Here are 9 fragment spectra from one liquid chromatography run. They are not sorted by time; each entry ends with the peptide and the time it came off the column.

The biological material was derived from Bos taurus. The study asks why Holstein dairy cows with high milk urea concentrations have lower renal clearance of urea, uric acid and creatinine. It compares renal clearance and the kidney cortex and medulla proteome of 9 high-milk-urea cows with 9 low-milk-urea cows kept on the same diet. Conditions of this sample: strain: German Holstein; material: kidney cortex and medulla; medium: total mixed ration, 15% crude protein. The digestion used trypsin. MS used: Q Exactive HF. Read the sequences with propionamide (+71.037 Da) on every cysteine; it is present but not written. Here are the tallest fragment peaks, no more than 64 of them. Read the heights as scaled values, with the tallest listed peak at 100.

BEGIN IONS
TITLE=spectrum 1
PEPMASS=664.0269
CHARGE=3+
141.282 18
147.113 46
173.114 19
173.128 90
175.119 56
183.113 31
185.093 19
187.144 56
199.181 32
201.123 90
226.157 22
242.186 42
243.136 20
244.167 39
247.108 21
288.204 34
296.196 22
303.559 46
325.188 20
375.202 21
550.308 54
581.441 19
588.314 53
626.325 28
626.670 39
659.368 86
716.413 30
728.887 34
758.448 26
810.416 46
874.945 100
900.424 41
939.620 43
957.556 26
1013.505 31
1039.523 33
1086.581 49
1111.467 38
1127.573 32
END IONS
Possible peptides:
- LKEYEAAVEQLKGDQIR (99%)
Peak annotations: 175.119: y1; 288.204: y2; 588.314: y5; 716.413: y6; 957.556: y8; 1086.581: y9; 728.887: y13++; 810.416: y14++; 874.945: y15++; 242.186: b2
Elution time: 49.9 minutes

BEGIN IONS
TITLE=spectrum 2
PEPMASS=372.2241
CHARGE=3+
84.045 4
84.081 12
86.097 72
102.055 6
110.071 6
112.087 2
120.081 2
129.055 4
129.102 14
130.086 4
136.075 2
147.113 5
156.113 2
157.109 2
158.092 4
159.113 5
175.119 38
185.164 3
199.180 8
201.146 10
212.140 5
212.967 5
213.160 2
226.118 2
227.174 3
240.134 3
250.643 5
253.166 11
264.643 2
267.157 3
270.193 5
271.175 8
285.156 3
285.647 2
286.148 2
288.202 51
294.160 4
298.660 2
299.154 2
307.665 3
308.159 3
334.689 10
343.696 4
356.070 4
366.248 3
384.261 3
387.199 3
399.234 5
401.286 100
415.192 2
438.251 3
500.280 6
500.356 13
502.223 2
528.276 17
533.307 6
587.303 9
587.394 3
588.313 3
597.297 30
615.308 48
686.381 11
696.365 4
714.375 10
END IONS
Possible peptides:
- IREESVLLR (99%)
Peak annotations: 175.119: y1; 288.202: y2; 401.286: y3; 201.146: y3++; 500.356: y4; 270.193: b2; 399.234: b3; 528.276: b4; 264.643: b4++; 615.308: b5; 308.159: b5++; 714.375: b6; 157.109: y1-H2O; 158.092: y1-NH3; 271.175: y2-NH3; 384.261: y3-NH3; 253.166: b2-NH3; 597.297: b5-H2O; 299.154: b5-H2O++; 696.365: b6-H2O; 500.280: a4; 686.381: a6; 185.164: VL-CO internal; 199.180: LL-CO internal; 213.160: VL internal; 227.174: LL internal; 286.148: RE internal; 415.192: REE internal; 502.223: REES internal; 84.045: imm. E-H2O; 86.097: imm. L/I; 102.055: imm. E; 112.087: imm. R-NH3
Elution time: 33.5 minutes

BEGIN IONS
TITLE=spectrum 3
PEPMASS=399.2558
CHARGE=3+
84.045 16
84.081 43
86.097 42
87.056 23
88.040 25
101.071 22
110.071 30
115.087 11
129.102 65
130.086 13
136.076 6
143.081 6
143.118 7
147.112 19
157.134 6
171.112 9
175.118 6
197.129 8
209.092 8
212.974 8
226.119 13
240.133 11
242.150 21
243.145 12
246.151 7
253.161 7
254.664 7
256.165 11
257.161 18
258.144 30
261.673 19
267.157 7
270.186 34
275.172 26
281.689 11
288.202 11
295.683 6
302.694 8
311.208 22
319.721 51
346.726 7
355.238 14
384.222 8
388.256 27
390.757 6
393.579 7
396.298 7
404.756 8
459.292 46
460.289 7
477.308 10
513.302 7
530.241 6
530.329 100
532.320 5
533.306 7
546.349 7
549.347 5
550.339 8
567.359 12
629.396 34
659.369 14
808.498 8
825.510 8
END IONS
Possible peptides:
- NKKPVVAAIQK (99%)
Peak annotations: 147.112: y1; 275.172: y2; 388.256: y3; 459.292: y4; 530.329: y5; 629.396: y6; 825.510: y8; 477.308: y9++; 243.145: b2; 567.359: b5; 808.498: b8; 404.756: b8++; 129.102: y1-H2O; 130.086: y1-NH3; 257.161: y2-H2O; 258.144: y2-NH3; 513.302: y5-NH3; 226.119: b2-NH3; 549.347: b5-H2O; 550.339: b5-NH3; 87.056: a1; 393.579: p-NH3+++; 115.087: AA-CO internal; 143.081: AA internal; 143.118: VA-CO internal; 171.112: VA internal; 197.129: PV internal; 242.150: IQ internal; 256.165: AAI internal; 384.222: AAIQ internal; 84.045: imm. Q-NH3; 84.081: imm. K-NH3; 86.097: imm. L/I; 101.071: imm. Q
Elution time: 19.9 minutes

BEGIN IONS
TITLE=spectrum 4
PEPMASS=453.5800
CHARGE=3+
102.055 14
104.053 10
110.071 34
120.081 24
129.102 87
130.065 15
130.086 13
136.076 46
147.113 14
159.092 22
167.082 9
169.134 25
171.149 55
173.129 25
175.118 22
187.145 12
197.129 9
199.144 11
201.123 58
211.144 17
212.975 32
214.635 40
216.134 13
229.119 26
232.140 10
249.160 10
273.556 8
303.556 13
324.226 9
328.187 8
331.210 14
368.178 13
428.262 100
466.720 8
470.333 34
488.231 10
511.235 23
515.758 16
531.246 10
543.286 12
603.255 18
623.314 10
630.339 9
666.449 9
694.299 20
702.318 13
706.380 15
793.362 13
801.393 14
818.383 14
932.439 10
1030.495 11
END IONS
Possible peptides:
- LSKPGFWDPVGR (99%)
Peak annotations: 175.118: y1; 232.140: y2; 331.210: y3; 428.262: y4; 214.635: y4++; 543.286: y5; 1030.495: y9; 515.758: y9++; 623.314: y11++; 201.123: b2; 173.129: a2; 488.231: PGFW internal; 603.255: PGFWD internal; 120.081: imm. F; 159.092: imm. W
Elution time: 50.3 minutes

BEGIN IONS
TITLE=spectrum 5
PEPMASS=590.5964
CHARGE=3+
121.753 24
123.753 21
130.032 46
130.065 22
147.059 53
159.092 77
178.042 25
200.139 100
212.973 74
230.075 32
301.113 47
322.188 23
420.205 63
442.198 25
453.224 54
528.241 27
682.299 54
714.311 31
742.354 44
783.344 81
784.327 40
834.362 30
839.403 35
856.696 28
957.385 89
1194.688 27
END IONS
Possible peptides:
- NINDAWVCTNDMFR (99%)
Peak annotations: 322.188: y2; 453.224: y3; 682.299: y5; 783.344: y6; 957.385: y7; 528.241: b5; 714.311: b6; 200.139: a2; 230.075: ND internal; 301.113: NDA internal; 159.092: imm. W
Elution time: 70.5 minutes

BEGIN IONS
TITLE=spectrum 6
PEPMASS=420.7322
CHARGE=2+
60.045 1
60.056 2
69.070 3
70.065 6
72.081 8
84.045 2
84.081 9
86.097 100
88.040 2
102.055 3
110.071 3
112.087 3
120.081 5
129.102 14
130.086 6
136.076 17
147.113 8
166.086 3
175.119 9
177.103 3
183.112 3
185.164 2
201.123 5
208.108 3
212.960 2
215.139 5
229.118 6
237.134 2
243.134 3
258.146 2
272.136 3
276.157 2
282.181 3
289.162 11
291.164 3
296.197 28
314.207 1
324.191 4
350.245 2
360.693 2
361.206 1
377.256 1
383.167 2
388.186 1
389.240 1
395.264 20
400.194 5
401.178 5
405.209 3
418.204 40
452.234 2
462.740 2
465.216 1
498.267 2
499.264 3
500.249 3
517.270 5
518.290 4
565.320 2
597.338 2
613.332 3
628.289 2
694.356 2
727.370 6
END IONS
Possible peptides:
- INSHLEK (95%)
Peak annotations: 147.113: y1; 276.157: y2; 389.240: y3; 613.332: y5; 727.370: y6; 452.234: b4; 565.320: b5; 694.356: b6; 129.102: y1-H2O; 130.086: y1-NH3; 258.146: y2-H2O; 60.045: imm. S; 84.045: imm. E-H2O; 84.081: imm. K-NH3; 86.097: imm. L/I; 102.055: imm. E; 110.071: imm. H
Elution time: 31.6 minutes

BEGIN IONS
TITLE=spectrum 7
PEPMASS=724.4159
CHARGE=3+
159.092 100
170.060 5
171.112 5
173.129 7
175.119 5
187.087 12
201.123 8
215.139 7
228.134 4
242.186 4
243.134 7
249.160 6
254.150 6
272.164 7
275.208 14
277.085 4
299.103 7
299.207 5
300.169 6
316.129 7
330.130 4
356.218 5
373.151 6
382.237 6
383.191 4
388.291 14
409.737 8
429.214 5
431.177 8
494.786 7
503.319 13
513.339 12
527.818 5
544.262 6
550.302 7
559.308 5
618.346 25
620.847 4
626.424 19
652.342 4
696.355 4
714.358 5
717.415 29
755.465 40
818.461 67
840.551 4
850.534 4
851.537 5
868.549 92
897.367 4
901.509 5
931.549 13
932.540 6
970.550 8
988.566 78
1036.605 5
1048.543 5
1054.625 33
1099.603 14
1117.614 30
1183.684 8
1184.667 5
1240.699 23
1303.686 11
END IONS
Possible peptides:
- KGLTLIELWEGLTVDDIKK (99%)
Peak annotations: 275.208: y2; 388.291: y3; 503.319: y4; 618.346: y5; 717.415: y6; 818.461: y7; 409.737: y7++; 931.549: y8; 988.566: y9; 494.786: y9++; 1117.614: y10; 559.308: y10++; 1303.686: y11; 652.342: y11++; 299.207: b3; 513.339: b5; 626.424: b6; 755.465: b7; 868.549: b8; 1054.625: b9; 527.818: b9++; 1183.684: b10; 1240.699: b11; 620.847: b11++; 970.550: y9-H2O; 1099.603: y10-H2O; 550.302: y10-H2O++; 850.534: b8-H2O; 840.551: a8; 171.112: GL internal; 173.129: TV-CO internal; 201.123: TV internal; 215.139: LT internal; 242.186: IK internal; 243.134: IE internal; 300.169: LW internal; 316.129: WE internal; 330.130: VDD internal; 356.218: LIE internal; 373.151: WEG internal; 429.214: ELW internal; 431.177: TVDD internal; 159.092: imm. W; 851.537: b8-H2O isotope
Elution time: 85.3 minutes

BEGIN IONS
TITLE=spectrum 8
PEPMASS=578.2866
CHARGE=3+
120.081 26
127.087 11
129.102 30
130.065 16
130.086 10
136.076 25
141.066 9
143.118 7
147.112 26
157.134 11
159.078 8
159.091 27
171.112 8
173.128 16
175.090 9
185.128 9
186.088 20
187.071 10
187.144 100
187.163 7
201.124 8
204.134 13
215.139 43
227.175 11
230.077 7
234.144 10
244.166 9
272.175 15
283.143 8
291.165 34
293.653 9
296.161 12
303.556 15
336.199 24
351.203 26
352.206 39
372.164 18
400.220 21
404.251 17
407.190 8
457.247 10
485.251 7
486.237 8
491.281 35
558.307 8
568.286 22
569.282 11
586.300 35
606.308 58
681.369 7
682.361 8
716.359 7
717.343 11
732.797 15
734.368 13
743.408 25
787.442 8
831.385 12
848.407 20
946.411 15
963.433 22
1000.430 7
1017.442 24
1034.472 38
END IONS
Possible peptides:
- TLGQWIADNQDSLGSK (99%)
Peak annotations: 147.112: y1; 234.144: y2; 291.165: y3; 404.251: y4; 491.281: y5; 606.308: y6; 734.368: y7; 848.407: y8; 963.433: y9; 1034.472: y10; 215.139: b2; 400.220: b4; 586.300: b5; 129.102: y1-H2O; 130.086: y1-NH3; 716.359: y7-H2O; 717.343: y7-NH3; 831.385: y8-NH3; 946.411: y9-NH3; 1017.442: y10-NH3; 568.286: b5-H2O; 681.369: b6-H2O; 682.361: b6-NH3; 187.144: a2; 244.166: a3; 143.118: LG-CO internal; 157.134: IA-CO internal; 159.078: AD-CO internal; 171.112: LG internal; 173.128: SL-CO internal; 185.128: IA internal; 186.088: GQ internal; 187.071: AD internal; 201.124: SL internal; 230.077: DN internal; 372.164: GQW internal; 485.251: LGQW internal; 486.237: WIAD internal; 159.091: imm. W
Elution time: 60.4 minutes

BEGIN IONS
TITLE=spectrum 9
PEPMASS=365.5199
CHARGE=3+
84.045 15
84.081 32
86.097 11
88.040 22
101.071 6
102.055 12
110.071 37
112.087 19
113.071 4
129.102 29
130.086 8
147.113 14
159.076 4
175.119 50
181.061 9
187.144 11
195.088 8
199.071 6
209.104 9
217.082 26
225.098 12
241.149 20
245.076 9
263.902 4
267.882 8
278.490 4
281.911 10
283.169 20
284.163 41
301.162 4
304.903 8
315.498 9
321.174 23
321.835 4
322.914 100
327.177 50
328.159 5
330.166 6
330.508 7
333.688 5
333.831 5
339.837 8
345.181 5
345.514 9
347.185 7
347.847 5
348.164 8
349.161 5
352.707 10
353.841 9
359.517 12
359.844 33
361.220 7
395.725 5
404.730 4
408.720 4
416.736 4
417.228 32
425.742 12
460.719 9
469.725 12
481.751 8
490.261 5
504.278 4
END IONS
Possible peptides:
- DEERPHRR (98%)
Peak annotations: 175.119: y1; 283.169: y4++; 361.220: y5++; 241.149: y5+++; 425.742: y6++; 284.163: y6+++; 490.261: y7++; 327.177: y7+++; 245.076: b2; 460.719: b7++; 352.707: y5-NH3++; 416.736: y6-H2O++; 417.228: y6-NH3++; 481.751: y7-NH3++; 88.040: a1; 217.082: a2; 359.517: p-H2O+++; 359.844: p-NH3+++; 84.045: imm. E-H2O; 102.055: imm. E; 110.071: imm. H; 112.087: imm. R-NH3
Elution time: 7.9 minutes